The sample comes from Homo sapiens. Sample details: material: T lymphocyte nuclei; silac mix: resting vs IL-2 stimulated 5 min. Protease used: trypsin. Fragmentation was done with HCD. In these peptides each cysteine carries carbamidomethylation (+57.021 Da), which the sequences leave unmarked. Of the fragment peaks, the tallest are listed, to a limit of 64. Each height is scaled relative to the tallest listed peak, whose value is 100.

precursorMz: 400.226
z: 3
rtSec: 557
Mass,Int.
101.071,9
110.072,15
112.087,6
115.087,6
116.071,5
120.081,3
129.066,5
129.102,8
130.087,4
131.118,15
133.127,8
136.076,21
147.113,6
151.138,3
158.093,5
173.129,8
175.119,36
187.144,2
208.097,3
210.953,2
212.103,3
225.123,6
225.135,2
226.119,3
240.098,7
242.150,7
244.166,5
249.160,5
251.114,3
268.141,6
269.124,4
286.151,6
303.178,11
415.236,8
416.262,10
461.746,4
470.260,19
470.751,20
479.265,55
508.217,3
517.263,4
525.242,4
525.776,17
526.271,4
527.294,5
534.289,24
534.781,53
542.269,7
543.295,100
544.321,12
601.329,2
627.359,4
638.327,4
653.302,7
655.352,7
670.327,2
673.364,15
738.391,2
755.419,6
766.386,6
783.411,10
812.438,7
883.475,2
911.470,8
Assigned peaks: imm Q (101.071), imm R-NH3 (112.087), y_1-NH3 (158.093), y_1 (175.119), b_2-NH3 (225.123), b_2 (242.150), y_2-NH3 (286.151), y_2 (303.178), y_6++ (415.236), y_3 (416.262), y_7-H2O++ (470.260), y_7-NH3++ (470.751), y_7++ (479.265), y_4-NH3 (527.294), y_8-H2O++ (534.289), y_8-NH3++ (534.781), internal-QQRE (542.269), y_8++ (543.295), y_4 (544.321), a_5 (627.359), b_5-NH3 (638.327), b_5 (655.352), y_5 (673.364), a_6 (755.419), b_6-NH3 (766.386), b_6 (783.411), y_6-NH3 (812.438)
Suggested sequence: IQQREQLQR [0.99]
PTMs: none
Calculated monoisotopic mass: 1197.6578 Da
Share of listed intensity explained: 68%
Cleavages seen: 8 of 8
Species: Homo sapiens
Neutral mass: 1197.656 Da
Residues whose order the peaks leave open: none